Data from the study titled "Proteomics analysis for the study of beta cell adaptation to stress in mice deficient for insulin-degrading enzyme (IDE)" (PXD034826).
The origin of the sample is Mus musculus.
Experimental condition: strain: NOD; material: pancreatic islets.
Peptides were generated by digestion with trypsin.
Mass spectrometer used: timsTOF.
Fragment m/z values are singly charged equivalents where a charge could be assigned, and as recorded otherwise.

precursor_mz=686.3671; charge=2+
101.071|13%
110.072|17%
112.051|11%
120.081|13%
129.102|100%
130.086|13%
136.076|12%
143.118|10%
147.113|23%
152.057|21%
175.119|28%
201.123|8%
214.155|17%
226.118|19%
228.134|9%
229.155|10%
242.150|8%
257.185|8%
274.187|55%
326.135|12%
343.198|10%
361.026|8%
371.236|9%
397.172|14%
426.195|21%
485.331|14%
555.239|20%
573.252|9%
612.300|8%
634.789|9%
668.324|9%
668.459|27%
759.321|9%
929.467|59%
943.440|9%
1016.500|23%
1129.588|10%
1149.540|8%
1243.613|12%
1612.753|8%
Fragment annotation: 929.467: y9+, 274.187: y2+, 175.119: y1+, 1016.500: y10+, 226.118: b2-NH3+, 1129.588: y11+, 228.134: int(GAV)
Call: KNLSPGAVESDVR
Estimated confidence: almost certain, 99%
PTMs: none; Chemical formula: C57H98N18O21; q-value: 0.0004; From protein: Coatomer subunit alpha (Copa, Q8CIE6); Taxon: Mus musculus